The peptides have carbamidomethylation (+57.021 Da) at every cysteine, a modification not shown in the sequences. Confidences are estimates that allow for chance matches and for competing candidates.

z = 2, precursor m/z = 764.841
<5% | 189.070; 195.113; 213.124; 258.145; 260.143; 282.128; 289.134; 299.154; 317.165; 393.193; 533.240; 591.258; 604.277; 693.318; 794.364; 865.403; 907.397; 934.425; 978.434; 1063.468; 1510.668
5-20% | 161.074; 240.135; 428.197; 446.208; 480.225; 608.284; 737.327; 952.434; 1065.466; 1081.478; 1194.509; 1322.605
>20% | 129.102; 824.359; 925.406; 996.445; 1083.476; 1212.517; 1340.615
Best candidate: GMKESATSEQSSRM
Reliability: 99%
Could also be: nothing close
Matched intensity: 81% | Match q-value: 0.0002 | Neutral mass: 1527.667 Da | Peptide ends: one end was not made by the enzyme | Order not fixed by the main ion series: G1-M2, S12-M14
Peak labels:
* 393.193 = y3
* 480.225 = y4
* 608.284 = y5
* 737.327 = y6
* 824.359 = y7
* 925.406 = y8
* 996.445 = y9
* 1083.476 = y10
* 1212.517 = y11
* 1340.615 = y12
* 189.070 = b2
* 317.165 = b3
* 446.208 = b4
* 533.240 = b5
* 604.277 = b6
* 289.134 = y2-NH3
* 591.258 = y5-NH3
* 907.397 = y8-H2O
* 978.434 = y9-H2O
* 1065.466 = y10-H2O
* 1194.509 = y11-H2O
* 1322.605 = y12-H2O
* 299.154 = b3-H2O
* 428.197 = b4-H2O
* 161.074 = a2
* 240.135 = int(KE-H2O)
* 258.145 = int(KE)
* 260.143 = int(MK)

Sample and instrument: The biological source of the sample is Caenorhabditis elegans. The sample: strain: syp-4::ha(ie29); gfp::cosa-1(meIs8); genotype: HA-tagged SYP-4, GFP-tagged COSA-1; material: meiotic nuclei from germline; time: young adult (48 hours after L1); medium: peptone-enriched nematode growth medium with E. coli OP50; treatment: bait: anti-HA antibody (SYP-4::HA); extract: anti-HA immunoprecipitation, in-gel digestion. Proteolytic enzyme: chymotrypsin.